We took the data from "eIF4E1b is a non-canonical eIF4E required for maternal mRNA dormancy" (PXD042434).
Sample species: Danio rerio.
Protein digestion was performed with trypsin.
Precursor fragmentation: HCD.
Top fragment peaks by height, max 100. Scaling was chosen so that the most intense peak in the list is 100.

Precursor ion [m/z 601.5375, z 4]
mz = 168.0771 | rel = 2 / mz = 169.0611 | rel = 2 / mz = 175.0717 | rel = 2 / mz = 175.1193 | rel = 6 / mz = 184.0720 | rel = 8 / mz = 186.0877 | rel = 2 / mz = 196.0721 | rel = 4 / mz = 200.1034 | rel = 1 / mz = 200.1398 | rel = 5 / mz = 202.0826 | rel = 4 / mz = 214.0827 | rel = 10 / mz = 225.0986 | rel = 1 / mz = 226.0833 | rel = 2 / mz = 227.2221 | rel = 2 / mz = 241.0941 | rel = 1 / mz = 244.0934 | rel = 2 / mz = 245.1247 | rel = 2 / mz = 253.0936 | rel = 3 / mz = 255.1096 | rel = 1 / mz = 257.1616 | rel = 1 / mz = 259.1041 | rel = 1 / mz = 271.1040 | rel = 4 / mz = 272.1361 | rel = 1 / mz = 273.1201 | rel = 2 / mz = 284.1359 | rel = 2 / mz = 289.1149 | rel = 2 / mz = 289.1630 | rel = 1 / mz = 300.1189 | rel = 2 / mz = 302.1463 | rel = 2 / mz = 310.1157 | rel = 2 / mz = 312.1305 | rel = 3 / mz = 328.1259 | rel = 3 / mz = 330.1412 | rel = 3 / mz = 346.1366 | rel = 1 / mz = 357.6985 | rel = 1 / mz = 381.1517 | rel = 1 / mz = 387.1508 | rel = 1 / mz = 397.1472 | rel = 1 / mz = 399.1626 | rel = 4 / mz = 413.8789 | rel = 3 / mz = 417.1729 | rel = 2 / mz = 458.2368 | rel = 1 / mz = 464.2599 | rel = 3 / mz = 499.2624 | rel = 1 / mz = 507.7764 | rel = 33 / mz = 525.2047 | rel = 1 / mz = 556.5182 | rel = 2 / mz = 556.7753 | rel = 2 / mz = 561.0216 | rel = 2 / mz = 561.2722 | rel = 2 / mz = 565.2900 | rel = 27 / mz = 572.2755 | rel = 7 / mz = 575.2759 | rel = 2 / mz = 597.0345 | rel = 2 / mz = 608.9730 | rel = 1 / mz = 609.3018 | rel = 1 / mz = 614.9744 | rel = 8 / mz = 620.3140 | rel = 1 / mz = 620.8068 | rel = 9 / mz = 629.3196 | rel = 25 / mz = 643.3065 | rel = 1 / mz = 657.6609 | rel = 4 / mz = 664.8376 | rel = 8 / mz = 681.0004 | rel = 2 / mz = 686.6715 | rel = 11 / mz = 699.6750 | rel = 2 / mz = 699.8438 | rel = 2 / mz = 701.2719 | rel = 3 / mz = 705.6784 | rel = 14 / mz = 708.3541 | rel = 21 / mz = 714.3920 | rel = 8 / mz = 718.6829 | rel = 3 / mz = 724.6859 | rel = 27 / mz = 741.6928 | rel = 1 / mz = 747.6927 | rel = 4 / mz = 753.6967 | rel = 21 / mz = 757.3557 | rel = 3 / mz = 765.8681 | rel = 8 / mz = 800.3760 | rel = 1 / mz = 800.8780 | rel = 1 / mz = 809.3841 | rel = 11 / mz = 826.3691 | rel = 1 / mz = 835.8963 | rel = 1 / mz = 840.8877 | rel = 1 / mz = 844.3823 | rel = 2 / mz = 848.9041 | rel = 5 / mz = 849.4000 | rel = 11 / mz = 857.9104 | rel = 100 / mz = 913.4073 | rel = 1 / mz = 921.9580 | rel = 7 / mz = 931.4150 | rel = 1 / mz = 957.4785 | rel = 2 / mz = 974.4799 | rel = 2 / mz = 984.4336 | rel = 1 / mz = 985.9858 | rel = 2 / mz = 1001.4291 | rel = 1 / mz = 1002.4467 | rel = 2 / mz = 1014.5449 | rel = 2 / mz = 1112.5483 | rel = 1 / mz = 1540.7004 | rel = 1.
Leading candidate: GSSGGSGAKPSDSAQDSGRPNTLNR
How sure: 99%
PTMs: none
Molecular formula: C93H155N35O40
Theoretical neutral mass: 2402.1171 Da
Explained intensity: 83%
Bond coverage: 19 of 24
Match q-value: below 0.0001
Species: Danio rerio
Neutral mass: 2402.121 Da
Order not shown by the fragments: G1-S2, G18-R19, P20-L23
Assigned peaks: internal SS 175.0717, y1 175.1193, internal SGG-H2O 184.0720, internal AQ 200.1034, internal AK 200.1398, internal SGG 202.0826, b3-H2O 214.0827, internal QD 244.0934, internal GAK 257.1616, internal GGSG 259.1041, b4-H2O 271.1040, y2-NH3 272.1361, internal GSGA 273.1201, b4 289.1149, y2 289.1630, internal PSD 300.1189, b5-H2O 328.1259, b5 346.1366, y6++ 357.6985, internal PSDS 387.1508, y8++ 464.2599, y9-NH3++ 499.2624, y9++ 507.7764, y10-NH3++ 556.7753, y10++ 565.2900, y16+++ 572.2755, p-H2O++++ 597.0345, y17+++ 614.9744, y11-H2O++ 620.3140, y11-NH3++ 620.8068, y11++ 629.3196, y19+++ 657.6609, y12++ 664.8376, y20+++ 686.6715, y13-NH3++ 699.8438, y21+++ 705.6784, y13++ 708.3541, y6 714.3920, y22+++ 724.6859, y23+++ 753.6967, y14-NH3++ 757.3557, y14++ 765.8681, y15-H2O++ 800.3760, y15-NH3++ 800.8780, y15++ 809.3841, y16-H2O++ 848.9041, y16-NH3++ 849.4000, y16++ 857.9104, y17++ 921.9580, y18++ 957.4785, y19++ 985.9858, y9 1014.5449, y10-NH3 1112.5483